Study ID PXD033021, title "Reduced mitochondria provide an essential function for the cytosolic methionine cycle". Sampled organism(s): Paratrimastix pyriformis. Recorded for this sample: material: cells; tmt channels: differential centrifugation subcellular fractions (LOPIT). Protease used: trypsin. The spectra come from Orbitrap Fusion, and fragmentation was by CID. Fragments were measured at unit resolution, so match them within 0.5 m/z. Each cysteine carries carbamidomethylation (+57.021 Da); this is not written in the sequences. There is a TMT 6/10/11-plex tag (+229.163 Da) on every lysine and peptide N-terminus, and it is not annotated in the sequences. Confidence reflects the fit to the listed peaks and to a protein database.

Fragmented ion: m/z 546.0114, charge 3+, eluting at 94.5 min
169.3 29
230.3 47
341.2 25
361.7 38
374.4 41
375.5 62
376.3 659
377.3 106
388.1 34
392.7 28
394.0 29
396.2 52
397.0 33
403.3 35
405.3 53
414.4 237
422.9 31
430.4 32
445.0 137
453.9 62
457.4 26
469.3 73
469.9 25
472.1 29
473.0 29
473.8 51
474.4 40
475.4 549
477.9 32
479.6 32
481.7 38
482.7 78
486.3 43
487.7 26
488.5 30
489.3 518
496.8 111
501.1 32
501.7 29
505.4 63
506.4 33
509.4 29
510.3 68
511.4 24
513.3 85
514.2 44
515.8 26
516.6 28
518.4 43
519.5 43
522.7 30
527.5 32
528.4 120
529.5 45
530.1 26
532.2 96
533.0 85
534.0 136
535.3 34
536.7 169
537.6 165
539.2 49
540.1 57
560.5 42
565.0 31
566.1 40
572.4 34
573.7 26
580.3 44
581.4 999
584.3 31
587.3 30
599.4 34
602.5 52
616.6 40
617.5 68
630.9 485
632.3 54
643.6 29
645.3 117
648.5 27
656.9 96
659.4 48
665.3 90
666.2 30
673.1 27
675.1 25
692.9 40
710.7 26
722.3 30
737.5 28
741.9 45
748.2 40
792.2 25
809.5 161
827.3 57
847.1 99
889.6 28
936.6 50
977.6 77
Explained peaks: 376.3 [y1 +K]; 475.4 [y2 +V]; 414.4 [y6^2]; 469.3 [b3 +APA]; 665.3 [b5 +PV]; 809.5 [b7 +GS]; 977.6 [b9 +PA]; 489.3 [b9^2]; 581.4 [b11^2 +LA]; 630.9 [b12^2 +V]; 528.4 [y3-18]; 445.0 [b8-18^2]; 536.7 [b10-18^2]; 377.3 [y1 isotope]; 529.5 [y3-18 isotope]; 666.2 [b5 isotope]
ID: APAPVGSPALAVK, probability 0.99
Calculated monoisotopic mass: 1635.0125 Da
Error: -0.1 ppm
Protein: Regulator of MON1-CCZ1 complex N-terminal domain-containing protein (PAPYR_3464, A0ABQ8UPP9)
Position in protein: 247-259